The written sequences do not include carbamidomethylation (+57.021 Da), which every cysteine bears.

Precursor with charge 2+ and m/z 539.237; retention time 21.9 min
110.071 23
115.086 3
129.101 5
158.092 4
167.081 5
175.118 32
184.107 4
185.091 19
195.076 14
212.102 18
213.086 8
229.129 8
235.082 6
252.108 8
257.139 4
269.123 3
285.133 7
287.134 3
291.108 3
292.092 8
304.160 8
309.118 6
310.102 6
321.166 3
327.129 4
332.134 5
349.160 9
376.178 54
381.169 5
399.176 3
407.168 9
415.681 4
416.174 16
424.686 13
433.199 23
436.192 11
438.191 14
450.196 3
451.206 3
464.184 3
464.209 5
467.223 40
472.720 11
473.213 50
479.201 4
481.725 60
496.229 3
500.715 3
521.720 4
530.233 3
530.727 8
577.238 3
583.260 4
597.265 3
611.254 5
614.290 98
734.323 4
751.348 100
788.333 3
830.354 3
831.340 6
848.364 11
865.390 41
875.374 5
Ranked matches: {"DPNHFYER": "very strong"}
Chemical formula: C48H64N14O15 | Intensity explained: 85% | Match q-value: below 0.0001 | Protein match: Peptidase family M28 (Fjoh_4661, A5FAV9) | Residues: 267-274 | Species: Flavobacterium johnsoniae | Residues whose order the peaks leave open: none
Ion assignments:
175.118,y1
304.160,y2
467.223,y3
614.290,y4
751.348,y5
376.178,y5++
865.390,y6
433.199,y6++
481.725,y7++
213.086,b2
327.129,b3
464.184,b4
611.254,b5
158.092,y1-NH3
287.134,y2-NH3
450.196,y3-NH3
597.265,y4-NH3
734.323,y5-NH3
848.364,y6-NH3
424.686,y6-NH3++
472.720,y7-H2O++
473.213,y7-NH3++
195.076,b2-H2O
309.118,b3-H2O
310.102,b3-NH3
185.091,a2
436.192,a4
583.260,a5
530.233,precursor-H2O++
530.727,precursor-NH3++
184.107,internal PN-CO
212.102,internal PN
252.108,internal NH
257.139,internal HF-CO
285.133,internal HF
349.160,internal PNH
399.176,internal NHF
496.229,internal PNHF
577.238,internal HFYE
788.333,internal PNHFYE
110.071,immonium H

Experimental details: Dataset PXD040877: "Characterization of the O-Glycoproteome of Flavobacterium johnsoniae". Derived from Flavobacterium johnsoniae UW101. Experimental condition: strain: UW101; material: soluble fraction; extract: SDS-PAGE gel bands, trypsin digest. The protease here was trypsin. Tandem mass spectra were obtained on Orbitrap Fusion Lumos.